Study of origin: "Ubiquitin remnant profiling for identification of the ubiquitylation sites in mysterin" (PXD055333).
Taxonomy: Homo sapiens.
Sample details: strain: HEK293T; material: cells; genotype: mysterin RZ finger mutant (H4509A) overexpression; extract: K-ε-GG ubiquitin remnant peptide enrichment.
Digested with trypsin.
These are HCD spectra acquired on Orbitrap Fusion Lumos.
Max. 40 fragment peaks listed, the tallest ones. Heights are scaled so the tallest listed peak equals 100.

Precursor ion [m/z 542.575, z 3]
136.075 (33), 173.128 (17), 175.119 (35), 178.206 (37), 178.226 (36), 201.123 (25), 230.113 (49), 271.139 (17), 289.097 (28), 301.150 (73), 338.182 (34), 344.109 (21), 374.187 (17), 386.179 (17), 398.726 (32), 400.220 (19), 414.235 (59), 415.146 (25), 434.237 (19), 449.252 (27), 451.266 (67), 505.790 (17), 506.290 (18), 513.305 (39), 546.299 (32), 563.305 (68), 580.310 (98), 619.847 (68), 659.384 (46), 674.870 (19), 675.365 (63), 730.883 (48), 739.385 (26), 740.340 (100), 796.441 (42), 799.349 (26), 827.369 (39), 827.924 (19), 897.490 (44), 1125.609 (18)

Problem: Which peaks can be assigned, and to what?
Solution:
175.119: y1+ +R
338.182: y2+ +Y
451.266: y3+ +L
580.310: y4+ +E
740.340: y5+ +C[Carbamidomethyl]
827.369: y6+ +S
374.187: b2+ +MK[GG]
799.349: b5+ +YDF
434.237: y3-NH3+
136.075: immonium Y

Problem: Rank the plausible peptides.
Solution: MK[GG]YDFSC[Carbamidomethyl]ELYR
Match confidence: 99%

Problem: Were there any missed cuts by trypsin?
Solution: Missed sites: 0.

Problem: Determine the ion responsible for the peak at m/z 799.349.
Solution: Assignment for m/z 799.349: b5+, i.e. the first 5 residues (MKYDF), charge 1+.

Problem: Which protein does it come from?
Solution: Baculoviral IAP repeat-containing protein 2 (BIRC2, Q13490), residues 39 to 49.